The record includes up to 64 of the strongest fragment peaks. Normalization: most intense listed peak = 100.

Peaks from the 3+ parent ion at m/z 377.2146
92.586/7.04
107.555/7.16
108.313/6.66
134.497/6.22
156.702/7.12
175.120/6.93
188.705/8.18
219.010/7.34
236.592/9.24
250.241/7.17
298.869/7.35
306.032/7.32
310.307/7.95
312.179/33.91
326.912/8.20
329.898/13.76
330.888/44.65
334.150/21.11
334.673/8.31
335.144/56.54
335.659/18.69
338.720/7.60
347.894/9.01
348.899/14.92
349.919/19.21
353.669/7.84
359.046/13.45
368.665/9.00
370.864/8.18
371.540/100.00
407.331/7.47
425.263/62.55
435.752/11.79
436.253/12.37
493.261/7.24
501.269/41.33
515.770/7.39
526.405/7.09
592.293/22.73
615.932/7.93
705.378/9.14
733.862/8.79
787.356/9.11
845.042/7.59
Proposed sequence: KMFNALIHR [near certain, 99%]
Molecular formula: C51H84N16O11S | Calculated mass: 1128.6226 Da | Precursor error: -0.6 ppm | Explained intensity: 42% | Protein's organism: Homo sapiens | Stretches of unproven order: F3-A5
Fragment annotation:
92.586/7.04 ?
107.555/7.16 ?
108.313/6.66 ?
134.497/6.22 ?
156.702/7.12 ?
175.120/6.93 y1+
188.705/8.18 ?
219.010/7.34 ?
236.592/9.24 ?
250.241/7.17 ?
298.869/7.35 ?
306.032/7.32 ?
310.307/7.95 ?
312.179/33.91 y2+
326.912/8.20 ?
329.898/13.76 ?
330.888/44.65 ?
334.150/21.11 ?
334.673/8.31 ?
335.144/56.54 ?
335.659/18.69 ?
338.720/7.60 ?
347.894/9.01 ?
348.899/14.92 ?
349.919/19.21 ?
353.669/7.84 ?
359.046/13.45 ?
368.665/9.00 ?
370.864/8.18 ?
371.540/100.00 precursor-NH3+++
407.331/7.47 ?
425.263/62.55 y3+
435.752/11.79 y7++
436.253/12.37 y7++ 13C
493.261/7.24 ?
501.269/41.33 y8++
515.770/7.39 ?
526.405/7.09 ?
592.293/22.73 b5+
615.932/7.93 ?
705.378/9.14 b6+
733.862/8.79 ?
787.356/9.11 ?
845.042/7.59 ?

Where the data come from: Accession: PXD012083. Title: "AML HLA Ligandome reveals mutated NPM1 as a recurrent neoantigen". The sample was sourced from Homo sapiens. Sample details: material: peripheral blood mononuclear cells; clinical group: acute myeloid leukemia; extract: HLA-bound peptides (immunoprecipitation). The peptides were analyzed without enzymatic digestion. Fragment ions were generated by CID.